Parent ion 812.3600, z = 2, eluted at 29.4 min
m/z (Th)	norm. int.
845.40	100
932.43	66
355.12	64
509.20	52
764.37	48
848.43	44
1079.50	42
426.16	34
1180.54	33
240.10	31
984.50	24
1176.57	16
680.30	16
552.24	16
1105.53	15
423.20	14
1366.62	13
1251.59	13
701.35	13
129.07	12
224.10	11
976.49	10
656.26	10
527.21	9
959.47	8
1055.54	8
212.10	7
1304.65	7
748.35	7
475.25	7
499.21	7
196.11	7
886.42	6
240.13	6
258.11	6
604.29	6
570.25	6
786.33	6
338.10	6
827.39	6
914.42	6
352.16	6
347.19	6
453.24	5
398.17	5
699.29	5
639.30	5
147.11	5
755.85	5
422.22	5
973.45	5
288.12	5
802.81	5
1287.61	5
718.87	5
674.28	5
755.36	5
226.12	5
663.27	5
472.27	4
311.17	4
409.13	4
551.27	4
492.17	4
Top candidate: [Acetyl]-SQDATFSPGSEQAEK - confident, 99%
Modified residues: acetylation on the N-terminus; Chemical formula: C67H102N18O29; Monoisotopic mass: 1622.7060 Da; Precursor mass error: -0.3 ppm; Share of listed intensity explained: 53%; Neutral mass: 1622.705 Da; Order not fixed by the main ion series: S1-Q2, G9-S10, A13-E14
Peak labels: 147.11 -> y1 | 347.19 -> y3 | 475.25 -> y4 | 604.29 -> y5 | 748.35 -> y7 | 845.40 -> y8 | 423.20 -> y8 2+ | 932.43 -> y9 | 1079.50 -> y10 | 1180.54 -> y11 | 1251.59 -> y12 | 1366.62 -> y13 | 258.11 -> b2 | 827.39 -> y8-H2O | 914.42 -> y9-H2O | 240.10 -> b2-H2O | 355.12 -> b3-H2O | 426.16 -> b4-H2O | 527.21 -> b5-H2O | 674.28 -> b6-H2O | 288.12 -> int. DAT | 499.21 -> int. PGSEQ | 570.25 -> int. PGSEQA

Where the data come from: Species of origin: Homo sapiens. Protein cleavage by trypsin. Precursor fragmentation: HCD.